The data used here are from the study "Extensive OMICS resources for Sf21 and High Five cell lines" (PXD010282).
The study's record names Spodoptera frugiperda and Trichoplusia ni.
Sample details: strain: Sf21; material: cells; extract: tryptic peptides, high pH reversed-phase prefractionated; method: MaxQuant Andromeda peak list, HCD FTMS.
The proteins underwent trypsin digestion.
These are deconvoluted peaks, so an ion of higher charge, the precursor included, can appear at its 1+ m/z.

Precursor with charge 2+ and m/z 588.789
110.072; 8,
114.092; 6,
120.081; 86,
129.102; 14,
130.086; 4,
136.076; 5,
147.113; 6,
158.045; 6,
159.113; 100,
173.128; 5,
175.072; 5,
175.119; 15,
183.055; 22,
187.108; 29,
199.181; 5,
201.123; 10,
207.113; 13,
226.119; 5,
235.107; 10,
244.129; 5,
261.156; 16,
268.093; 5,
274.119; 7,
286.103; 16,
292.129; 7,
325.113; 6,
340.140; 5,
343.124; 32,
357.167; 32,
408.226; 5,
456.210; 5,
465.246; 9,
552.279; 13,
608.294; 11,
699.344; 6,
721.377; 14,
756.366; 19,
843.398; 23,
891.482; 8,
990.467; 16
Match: SVFSGFSGFNK
ID confidence: near certain, 99%
PTMs: none | Formula: C55H77N13O16 | Intensity explained: 63% | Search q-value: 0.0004 | Order not shown by the fragments: S1-V2
Peak annotations:
m/z 147.113: y1 +K
m/z 261.156: y2 +N
m/z 408.226: y3 +F
m/z 465.246: y4 +G
m/z 552.279: y5 +S
m/z 699.344: y6 +F
m/z 756.366: y7 +G
m/z 843.398: y8 +S
m/z 990.467: y9 +F
m/z 187.108: b2 +SV
m/z 129.102: y1-H2O
m/z 130.086: y1-NH3
m/z 244.129: y2-NH3
m/z 159.113: a2
m/z 207.113: int. FS-CO
m/z 235.107: int. FS
m/z 274.119: int. FSG-H2O
m/z 292.129: int. FSG
m/z 120.081: imm(F)